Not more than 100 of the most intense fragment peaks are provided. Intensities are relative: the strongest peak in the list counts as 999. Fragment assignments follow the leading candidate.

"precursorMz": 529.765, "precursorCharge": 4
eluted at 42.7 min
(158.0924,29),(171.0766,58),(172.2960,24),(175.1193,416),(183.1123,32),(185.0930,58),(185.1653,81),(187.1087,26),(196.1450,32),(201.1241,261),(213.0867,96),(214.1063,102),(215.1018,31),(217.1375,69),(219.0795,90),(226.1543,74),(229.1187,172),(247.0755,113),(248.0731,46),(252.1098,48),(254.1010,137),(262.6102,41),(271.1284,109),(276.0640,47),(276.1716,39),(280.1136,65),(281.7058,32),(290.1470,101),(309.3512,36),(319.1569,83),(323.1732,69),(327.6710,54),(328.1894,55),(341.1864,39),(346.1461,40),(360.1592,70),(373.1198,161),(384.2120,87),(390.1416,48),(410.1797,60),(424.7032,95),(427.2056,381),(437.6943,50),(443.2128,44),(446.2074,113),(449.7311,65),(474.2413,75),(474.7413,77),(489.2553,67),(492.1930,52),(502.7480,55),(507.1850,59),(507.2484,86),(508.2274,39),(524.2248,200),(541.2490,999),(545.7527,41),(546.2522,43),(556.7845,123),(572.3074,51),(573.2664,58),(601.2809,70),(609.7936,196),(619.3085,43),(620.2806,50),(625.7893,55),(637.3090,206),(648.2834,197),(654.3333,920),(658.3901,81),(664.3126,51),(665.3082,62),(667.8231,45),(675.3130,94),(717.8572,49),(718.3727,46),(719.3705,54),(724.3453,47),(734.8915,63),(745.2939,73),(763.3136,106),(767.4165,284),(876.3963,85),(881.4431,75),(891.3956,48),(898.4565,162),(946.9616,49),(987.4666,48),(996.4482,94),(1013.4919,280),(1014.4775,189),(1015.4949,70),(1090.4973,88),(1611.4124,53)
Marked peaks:
158.0924 y(1)-17
175.1193 y(1)
185.0930 internal-PD-28
187.1087 internal-VD-28
201.1241 internal-DL-28
213.0867 internal-PD
214.1063 y(3)(2+)
215.1018 internal-VD
219.0795 internal-DM-28
226.1543 b(2)
229.1187 internal-DL
247.0755 internal-DM
252.1098 internal-NH
262.6102 y(4)-17(2+)
271.1284 y(4)(2+)
276.0640 internal-DC(cam)
276.1716 internal-FK
290.1470 y(2)
319.1569 y(5)-17(2+)
323.1732 b(3)-18
327.6710 y(5)(2+)
328.1894 internal-DLV
341.1864 b(3)
346.1461 internal-VDM
360.1592 internal-DML
373.1198 internal-PDC(cam)
384.2120 y(6)(2+)
410.1797 y(3)-17
427.2056 y(3)
437.6943 b(7)-17(2+)
443.2128 internal-DLVD
446.2074 b(7)(2+)
449.7311 y(7)(2+)
502.7480 b(8)(2+)
507.2484 y(8)(2+)
524.2248 y(4)-17
541.2490 y(4)
556.7845 y(9)(2+)
601.2809 b(10)-17(2+)
609.7936 b(10)(2+)
637.3090 y(5)-17
648.2834 b(5)
654.3333 y(5)
675.3130 b(11)(2+)
734.8915 y(12)(2+)
763.3136 internal-PDC(cam)FKD
767.4165 y(6)
881.4431 y(7)-17
891.3956 b(7)
898.4565 y(7)
987.4666 b(8)-17
996.4482 y(8)-17
1013.4919 y(8)
Proposed peptides:
1) KPDC(cam)FKDLVDMLLNHDR, near certain
Mods: carbamidomethylation on C4; Elemental formula: C91H146N26O28S2; Bond coverage: 13 of 16; Stretches of unproven order: K1-P2, C4-F5, K6-D7

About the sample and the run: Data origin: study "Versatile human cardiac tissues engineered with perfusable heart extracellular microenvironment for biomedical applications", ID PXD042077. Sample origin: Sus scrofa domesticus. Cleavage enzyme: trypsin. Precursors were fragmented using HCD; instrument: Q Exactive HF.